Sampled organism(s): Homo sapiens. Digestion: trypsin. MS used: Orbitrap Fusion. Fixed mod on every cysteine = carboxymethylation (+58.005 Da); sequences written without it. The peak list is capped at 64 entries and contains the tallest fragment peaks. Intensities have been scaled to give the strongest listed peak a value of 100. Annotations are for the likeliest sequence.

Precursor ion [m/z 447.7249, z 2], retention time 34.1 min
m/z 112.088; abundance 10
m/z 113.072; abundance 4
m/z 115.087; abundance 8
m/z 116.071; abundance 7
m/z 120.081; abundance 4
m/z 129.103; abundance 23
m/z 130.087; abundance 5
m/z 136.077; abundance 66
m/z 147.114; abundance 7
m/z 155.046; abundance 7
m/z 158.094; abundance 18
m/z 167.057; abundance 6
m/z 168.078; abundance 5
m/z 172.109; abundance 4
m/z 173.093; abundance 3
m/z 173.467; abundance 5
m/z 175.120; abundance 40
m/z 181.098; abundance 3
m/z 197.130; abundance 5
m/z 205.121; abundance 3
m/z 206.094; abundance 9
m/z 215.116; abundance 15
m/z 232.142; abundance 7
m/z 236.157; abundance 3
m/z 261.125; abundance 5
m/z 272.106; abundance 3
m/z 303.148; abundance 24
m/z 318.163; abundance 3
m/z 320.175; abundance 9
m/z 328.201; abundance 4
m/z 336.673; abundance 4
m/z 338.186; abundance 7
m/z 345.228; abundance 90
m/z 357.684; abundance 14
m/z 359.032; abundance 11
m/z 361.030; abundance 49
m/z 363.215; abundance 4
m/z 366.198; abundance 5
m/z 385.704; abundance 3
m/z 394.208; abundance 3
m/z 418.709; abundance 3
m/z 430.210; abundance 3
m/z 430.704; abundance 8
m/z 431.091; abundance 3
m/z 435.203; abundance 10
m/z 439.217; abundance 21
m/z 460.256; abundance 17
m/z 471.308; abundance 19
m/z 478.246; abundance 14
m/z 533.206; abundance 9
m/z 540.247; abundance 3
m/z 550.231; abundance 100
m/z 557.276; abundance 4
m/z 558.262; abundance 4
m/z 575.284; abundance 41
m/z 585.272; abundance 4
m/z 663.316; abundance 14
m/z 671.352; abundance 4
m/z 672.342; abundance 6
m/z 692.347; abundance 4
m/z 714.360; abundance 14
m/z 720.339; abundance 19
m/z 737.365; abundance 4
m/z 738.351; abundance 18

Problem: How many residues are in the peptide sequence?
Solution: Peptide length = 7 residues.

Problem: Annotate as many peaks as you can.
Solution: [(175.120, "y1"), (232.142, "y2"), (345.228, "y3"), (460.256, "y4"), (575.284, "y5"), (366.198, "y6²⁺"), (320.175, "b2"), (435.203, "b3"), (550.231, "b4"), (663.316, "b5"), (720.339, "b6"), (158.094, "y1-NH3"), (215.116, "y2-NH3"), (328.201, "y3-NH3"), (557.276, "y5-H2O"), (558.262, "y5-NH3"), (714.360, "y6-NH3"), (357.684, "y6-NH3²⁺"), (303.148, "b2-NH3"), (533.206, "b4-NH3"), (692.347, "a6"), (439.217, "precursor-NH3²⁺"), (112.088, "imm. R-NH3"), (136.077, "imm. Y")]

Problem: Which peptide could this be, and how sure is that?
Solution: YRDDIGR - near certain

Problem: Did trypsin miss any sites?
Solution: 1 skipped, after R2.

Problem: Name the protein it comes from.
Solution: AP-2 complex subunit mu (AP2M1, Q96CW1), residues 20 to 26.